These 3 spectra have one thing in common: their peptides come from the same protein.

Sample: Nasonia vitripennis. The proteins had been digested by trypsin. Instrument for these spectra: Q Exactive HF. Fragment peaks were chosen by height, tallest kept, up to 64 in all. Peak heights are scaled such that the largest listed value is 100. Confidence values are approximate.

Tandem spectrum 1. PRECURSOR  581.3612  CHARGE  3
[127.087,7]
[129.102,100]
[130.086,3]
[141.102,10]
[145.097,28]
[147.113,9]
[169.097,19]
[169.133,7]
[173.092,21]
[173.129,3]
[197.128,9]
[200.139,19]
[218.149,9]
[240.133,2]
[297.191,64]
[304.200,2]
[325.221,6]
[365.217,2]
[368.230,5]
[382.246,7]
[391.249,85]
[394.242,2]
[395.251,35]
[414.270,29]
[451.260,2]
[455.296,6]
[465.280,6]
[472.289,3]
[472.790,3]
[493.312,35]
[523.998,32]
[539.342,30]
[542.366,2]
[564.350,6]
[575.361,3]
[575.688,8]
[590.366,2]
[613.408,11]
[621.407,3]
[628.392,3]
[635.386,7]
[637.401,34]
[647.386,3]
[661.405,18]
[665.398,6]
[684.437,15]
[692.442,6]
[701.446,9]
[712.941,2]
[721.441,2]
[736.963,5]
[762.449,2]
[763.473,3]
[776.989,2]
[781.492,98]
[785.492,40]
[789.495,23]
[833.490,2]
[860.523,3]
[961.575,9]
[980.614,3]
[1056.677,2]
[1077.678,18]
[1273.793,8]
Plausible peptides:
#1 ATPAKPVPAKPAAKPVAK (confidence 0.99)
Ions assigned: y1-H2O at 129.102; y1-NH3 at 130.086; internal PA-CO at 141.102; a2 at 145.097; y1 at 147.113; internal PA at 169.097; internal PV-CO at 169.133; b2 at 173.092; internal PV at 197.128; y2-H2O at 200.139; y2 at 218.149; internal PAA at 240.133; internal PAK at 297.191; internal KPV at 325.221; internal PVPA at 365.217; internal AKPA at 368.230; y8 2+ at 391.249; internal PAKP at 394.242; y4 at 414.270; b5-H2O at 451.260; y9 2+ at 455.296; internal PAKPA at 465.280; b10-H2O 2+ at 472.289; b10-H2O 2+ iso1 at 472.790; internal PAKPV at 493.312; y16 3+ at 523.998; y11 2+ at 539.342; y5 at 542.366; internal PAAKPV at 564.350; precursor-H2O 3+ at 575.361; precursor-NH3 3+ at 575.688; internal PAKPVP at 590.366; y6 at 613.408; y13 2+ at 637.401; b7-H2O at 647.386; b7 at 665.398; y7 at 684.437; y14 2+ at 701.446; y15 2+ at 736.963; b8 at 762.449; y16-NH3 2+ at 776.989; y8 at 781.492; y16 2+ at 785.492; b9 at 833.490; b10 at 961.575; y10 at 980.614; y11 at 1077.678; y13 at 1273.793

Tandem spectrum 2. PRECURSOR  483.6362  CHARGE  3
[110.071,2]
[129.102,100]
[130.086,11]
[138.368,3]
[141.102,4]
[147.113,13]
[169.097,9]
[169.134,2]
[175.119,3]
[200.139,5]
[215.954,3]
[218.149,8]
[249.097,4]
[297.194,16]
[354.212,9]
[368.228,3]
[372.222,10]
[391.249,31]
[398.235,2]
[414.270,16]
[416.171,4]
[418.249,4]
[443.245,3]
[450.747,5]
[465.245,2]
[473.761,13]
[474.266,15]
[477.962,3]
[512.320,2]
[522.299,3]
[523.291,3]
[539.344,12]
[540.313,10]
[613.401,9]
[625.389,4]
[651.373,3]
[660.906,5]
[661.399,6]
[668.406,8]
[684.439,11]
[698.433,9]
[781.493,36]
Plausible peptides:
#1 KAATPAKPAAKPVAK (confidence 0.99)
Ions assigned: y1-H2O at 129.102; y1-NH3 at 130.086; internal PA-CO at 141.102; y1 at 147.113; internal PA at 169.097; b2 at 200.139; y2 at 218.149; internal PAK at 297.194; b4-H2O at 354.212; internal AKPA at 368.228; b4 at 372.222; y8 2+ at 391.249; y4 at 414.270; precursor-NH3 3+ at 477.962; a6 at 512.320; b6-H2O at 522.299; b6-NH3 at 523.291; y11 2+ at 539.344; b6 at 540.313; y6 at 613.401; y13 2+ at 625.389; b7-NH3 at 651.373; y14 2+ at 660.906; b7 at 668.406; y7 at 684.439; y8 at 781.493

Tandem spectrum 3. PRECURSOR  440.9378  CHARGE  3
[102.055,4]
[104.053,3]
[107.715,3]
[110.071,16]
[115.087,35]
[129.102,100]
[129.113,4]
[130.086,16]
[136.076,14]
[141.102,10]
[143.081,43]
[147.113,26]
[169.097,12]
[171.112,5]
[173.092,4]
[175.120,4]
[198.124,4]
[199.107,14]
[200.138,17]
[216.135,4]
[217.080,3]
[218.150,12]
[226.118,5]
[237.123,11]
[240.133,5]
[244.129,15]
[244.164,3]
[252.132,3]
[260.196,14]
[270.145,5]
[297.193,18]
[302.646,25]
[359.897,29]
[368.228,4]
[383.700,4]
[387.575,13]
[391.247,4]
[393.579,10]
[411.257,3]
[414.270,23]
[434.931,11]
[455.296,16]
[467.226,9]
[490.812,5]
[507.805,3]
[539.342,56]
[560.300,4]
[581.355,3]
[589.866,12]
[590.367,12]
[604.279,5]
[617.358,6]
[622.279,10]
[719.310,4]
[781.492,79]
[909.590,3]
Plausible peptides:
#1 AATPAKPAAKPVAK (confidence 0.99)
Ions assigned: a2 at 115.087; y1-H2O at 129.102; y1-NH3 at 130.086; internal PA-CO at 141.102; b2 at 143.081; y1 at 147.113; internal PA at 169.097; internal VA at 171.112; internal AT at 173.092; internal TP at 199.107; y2-H2O at 200.138; a3 at 216.135; y2 at 218.150; b3-H2O at 226.118; internal PAA at 240.133; b3 at 244.129; internal ATP-H2O at 252.132; internal ATP at 270.145; internal PAK at 297.193; y11 3+ at 359.897; internal AKPA at 368.228; y8 2+ at 391.247; y12 3+ at 393.579; y4 at 414.270; precursor-H2O 3+ at 434.931; y9 2+ at 455.296; y10 2+ at 490.812; y11 2+ at 539.342; y12-NH3 2+ at 581.355; y12 2+ at 589.866; y12 2+ iso1 at 590.367; y8 at 781.492; y9 at 909.590

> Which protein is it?
Uncharacterized protein (100117990, A0A7M7HCH8).

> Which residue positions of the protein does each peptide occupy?
ATPAKPVPAKPAAKPVAK (262-279), KAATPAKPAAKPVAK (298-312), AATPAKPAAKPVAK (299-312).

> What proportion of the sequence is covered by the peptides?
Covered residues: 33/684 (5%).